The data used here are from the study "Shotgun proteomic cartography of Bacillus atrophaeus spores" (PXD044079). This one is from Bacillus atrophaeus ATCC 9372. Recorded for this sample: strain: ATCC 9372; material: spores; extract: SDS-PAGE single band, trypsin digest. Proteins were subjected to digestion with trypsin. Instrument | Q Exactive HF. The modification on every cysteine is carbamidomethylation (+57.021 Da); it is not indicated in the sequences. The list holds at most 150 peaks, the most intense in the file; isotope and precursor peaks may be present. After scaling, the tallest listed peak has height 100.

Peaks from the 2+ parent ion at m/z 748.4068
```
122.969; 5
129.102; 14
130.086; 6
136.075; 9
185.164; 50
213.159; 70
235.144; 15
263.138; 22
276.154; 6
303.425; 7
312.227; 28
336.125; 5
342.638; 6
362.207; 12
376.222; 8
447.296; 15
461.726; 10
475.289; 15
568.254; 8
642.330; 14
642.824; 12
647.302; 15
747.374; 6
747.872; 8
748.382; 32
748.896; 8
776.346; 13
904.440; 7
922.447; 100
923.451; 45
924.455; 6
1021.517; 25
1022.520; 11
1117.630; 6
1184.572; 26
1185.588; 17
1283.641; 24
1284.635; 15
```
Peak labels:
129.102,y1-H2O
130.086,y1-NH3
136.075,immonium Y
185.164,a2
213.159,b2
235.144,internal VY-CO
263.138,internal VY
276.154,y2
312.227,b3
362.207,internal VVY
447.296,a4
461.726,y7++
475.289,b4
568.254,y4
642.330,y10++
647.302,internal PKEYE
776.346,internal PKEYEE
904.440,y7-H2O
922.447,y7
923.451,y7 13C
924.455,y7 13C2
1021.517,y8
1022.520,y8 13C
1184.572,y9
1283.641,y10
1284.635,y10 13C
Suggested sequence: LVVYVPKEYEEK
Probability correct: 99%
Elemental formula: C71H110N14O21
Calculated monoisotopic mass: 1494.7970 Da
Error: +1.4 ppm
Explained intensity: 83%
Cleavages seen: 6 of 11
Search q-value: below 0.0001
Source protein: GTP cyclohydrolase 1 type 2 homolog (BATR1942_10895, A0ABM5LZ70)
Location: 140-151
Taxon: Bacillus atrophaeus
Neutral mass: 1494.799 Da
Order taken from the database: L1-V2, P6-E8, Y9-E10, E11-K12